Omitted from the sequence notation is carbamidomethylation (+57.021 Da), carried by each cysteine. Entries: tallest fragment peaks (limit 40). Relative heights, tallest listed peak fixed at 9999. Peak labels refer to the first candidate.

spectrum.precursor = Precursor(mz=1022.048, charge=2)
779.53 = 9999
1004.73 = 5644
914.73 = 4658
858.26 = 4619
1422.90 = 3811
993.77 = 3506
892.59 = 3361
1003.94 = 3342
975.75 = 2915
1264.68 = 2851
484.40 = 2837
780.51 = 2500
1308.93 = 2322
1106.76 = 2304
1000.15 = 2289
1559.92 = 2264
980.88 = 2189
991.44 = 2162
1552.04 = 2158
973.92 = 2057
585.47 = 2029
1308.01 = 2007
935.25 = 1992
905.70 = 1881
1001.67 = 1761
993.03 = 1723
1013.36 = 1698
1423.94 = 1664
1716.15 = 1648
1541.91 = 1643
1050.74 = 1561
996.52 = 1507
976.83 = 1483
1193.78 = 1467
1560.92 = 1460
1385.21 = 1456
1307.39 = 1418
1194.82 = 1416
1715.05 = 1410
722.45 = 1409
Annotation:
y4	484.40
y5 +T	585.47
y6 +H	722.45
y7 +G	779.53
y8 +I	892.59
y9 +T	993.77
y10 +L	1106.76
y11 +S	1193.78
y12 +N	1308.01
y13 +D	1422.90
y14 +E	1552.04
y15 +Y	1715.05
y15^2	858.26
y16^2 +I	914.73
b9	1050.74
b11 +TI	1264.68
b14 +GHT	1559.92
b17^2 +PLV	935.25
y9-18	975.75
y16-18^2	905.70
b14-18	1541.91
prec-18^2	1013.36
y7 M+1	780.51
y9-18 M+1	976.83
y13 M+1	1423.94
b14 M+1	1560.92
y15 M+1	1716.15
Top hit: SKIYEDNSLTIGHTPLVR - 99%
Modifications: none
Monoisotopic mass: 2042.0797 Da
Backbone bonds with an ion: 14 of 17
Observed mass: 2042.081 Da
Order taken from the database: S1-K2, P15-V17

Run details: The protein sample was treated with trypsin for digestion. Instrument used: LTQ Orbitrap Elite. Fragmentation used: CID. Fragment tolerance: 0.5 m/z.